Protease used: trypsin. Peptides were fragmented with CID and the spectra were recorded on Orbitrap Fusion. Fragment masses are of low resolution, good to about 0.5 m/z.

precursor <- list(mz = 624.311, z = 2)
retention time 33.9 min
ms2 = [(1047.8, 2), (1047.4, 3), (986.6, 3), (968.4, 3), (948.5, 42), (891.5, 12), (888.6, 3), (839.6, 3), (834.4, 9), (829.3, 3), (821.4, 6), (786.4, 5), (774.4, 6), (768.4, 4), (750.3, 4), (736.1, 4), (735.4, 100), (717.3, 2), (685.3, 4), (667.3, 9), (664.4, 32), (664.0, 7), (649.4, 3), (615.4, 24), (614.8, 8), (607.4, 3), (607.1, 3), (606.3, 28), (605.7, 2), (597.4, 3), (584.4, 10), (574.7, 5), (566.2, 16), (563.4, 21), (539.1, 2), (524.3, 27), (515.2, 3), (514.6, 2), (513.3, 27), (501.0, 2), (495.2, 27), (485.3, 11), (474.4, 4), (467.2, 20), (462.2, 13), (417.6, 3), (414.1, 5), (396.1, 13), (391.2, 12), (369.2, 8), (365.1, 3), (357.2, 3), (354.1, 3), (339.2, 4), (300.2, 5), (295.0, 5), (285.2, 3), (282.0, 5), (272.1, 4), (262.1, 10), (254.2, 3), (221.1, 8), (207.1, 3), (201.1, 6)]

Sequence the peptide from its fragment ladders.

With m/z 624.311 and charge 2+, the precursor has a neutral mass of 1246.607 Da.

Start at 19.018 (water plus a proton) and follow the y series from the C-terminus:
y2 262.1: +243.1 = possibly D + K/Q, or E + N, or G + W, or R + S
y3 391.2: +129.1 = E
y4 462.2: +71.0 = A
y5 563.4: +101.2 = T
y6 664.4: +101.0 = T
y7 735.4: +71.0 = A
y8 834.4: +99.0 = V
y9 891.5: +57.1 = G
y10 948.5: +57.0 = G
From the end of the y ladder to the whole peptide (MH+): 299.1 = possibly L/I + W

The b ions, taken from the N-terminus, build up from a proton (1.007):
b2 201.1: +200.1 = possibly A + E, or L/I + S, or T + V
b3 300.2: +99.1 = V
b4 357.2: +57.0 = G
b 513.3: +156.1 = possibly R, or G + V
b 584.4: +71.1 = A
b 685.3: +100.9 = T
b 786.4: +101.1 = T
b 986.6: +200.2 = possibly A + E, or L/I + S, or T + V
End of the b ladder to MH+ - H2O: 243.0 = possibly D + K/Q, or E + N, or G + W, or R + S

Partial sequence: (200.1 Da)VGGVATTAE(243.1 Da).

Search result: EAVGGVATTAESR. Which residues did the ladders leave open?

200.1: EA, 200.080 by calculation
243.1: SR, 243.133 by calculation
Total: 1246.615 Da calculated, 1246.607 Da from the precursor.

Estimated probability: 99%
Ion assignments: 735.4 (y7), 948.5 (y10), 664.4 (y6), 513.3 (b6), 524.3 (y11²⁺), 495.2 (b6-H2O), 615.4 (precursor-H2O²⁺), 563.4 (y5), 566.2 (b7-H2O), 462.2 (y4), 396.1 (b5-H2O), 891.5 (y9), 391.2 (y3), 584.4 (b7), 262.1 (y2), 667.3 (b8-H2O), 834.4 (y8), 201.1 (b2), 786.4 (b9), 300.2 (b3), 339.2 (b4-H2O), 685.3 (b8), 272.1 (a3), 768.4 (b9-H2O), 357.2 (b4), 986.6 (b11), 968.4 (b11-H2O), 717.3 (y7-H2O)